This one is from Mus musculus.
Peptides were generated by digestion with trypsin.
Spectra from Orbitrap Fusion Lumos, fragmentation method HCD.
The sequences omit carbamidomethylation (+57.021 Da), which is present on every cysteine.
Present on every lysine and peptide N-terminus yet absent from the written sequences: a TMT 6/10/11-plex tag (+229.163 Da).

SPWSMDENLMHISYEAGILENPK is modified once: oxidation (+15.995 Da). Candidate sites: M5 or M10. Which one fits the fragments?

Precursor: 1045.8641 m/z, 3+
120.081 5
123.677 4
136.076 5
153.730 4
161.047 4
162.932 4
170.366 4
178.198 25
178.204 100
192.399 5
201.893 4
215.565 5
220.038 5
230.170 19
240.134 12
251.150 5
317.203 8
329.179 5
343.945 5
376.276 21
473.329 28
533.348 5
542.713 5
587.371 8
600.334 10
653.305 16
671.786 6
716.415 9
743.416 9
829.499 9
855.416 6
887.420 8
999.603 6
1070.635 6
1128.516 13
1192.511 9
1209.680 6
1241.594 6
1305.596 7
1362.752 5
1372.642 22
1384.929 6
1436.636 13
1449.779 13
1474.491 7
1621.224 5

What is seen for b8 at 1192.511 and b9 at 1305.596 fits M5 and does not fit M10. The residue carrying it is M5: SPWSM[+15.9949]DENLMHISYEAGILENPK.

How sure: 90%
Fragment ions:
ion	m/z
y1	376.276
y2	473.329
y3	587.371
y4	716.415
y5	829.499
y7	999.603
y8	1070.635
y10	1362.752
y11	1449.779
b1	317.203
b3	600.334
b8	1192.511
b9	1305.596
b10	1436.636
b13^2	887.420
b8-CH4SO	1128.516
b9-CH4SO	1241.594
b10-CH4SO	1372.642
Y immonium	136.076
whole tag	230.170